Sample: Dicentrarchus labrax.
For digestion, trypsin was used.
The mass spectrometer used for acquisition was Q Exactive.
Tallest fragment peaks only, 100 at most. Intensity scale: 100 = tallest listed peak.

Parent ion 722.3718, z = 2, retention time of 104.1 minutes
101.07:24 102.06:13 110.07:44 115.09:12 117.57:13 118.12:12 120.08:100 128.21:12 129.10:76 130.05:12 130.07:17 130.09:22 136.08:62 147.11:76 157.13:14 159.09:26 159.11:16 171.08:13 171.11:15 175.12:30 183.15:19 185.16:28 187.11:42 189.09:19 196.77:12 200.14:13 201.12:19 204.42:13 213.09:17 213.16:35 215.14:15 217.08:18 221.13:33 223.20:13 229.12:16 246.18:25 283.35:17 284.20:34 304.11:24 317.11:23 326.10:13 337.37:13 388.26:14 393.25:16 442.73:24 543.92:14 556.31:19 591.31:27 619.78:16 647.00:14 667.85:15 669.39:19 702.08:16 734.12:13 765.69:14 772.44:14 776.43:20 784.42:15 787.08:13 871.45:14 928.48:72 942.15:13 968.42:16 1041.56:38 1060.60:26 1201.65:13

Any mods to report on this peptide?
Negative.

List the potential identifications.
- VSTDLGSDLYFVK (confident, 99%)

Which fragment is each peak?
147.11	y1
246.18	y2
393.25	y3
556.31	y4
669.39	y5
784.42	y6
871.45	y7
928.48	y8
1041.56	y9
187.11	b2
129.10	y1-H2O
130.09	y1-NH3
159.11	a2
304.11	int STD
120.08	immonium F
136.08	immonium Y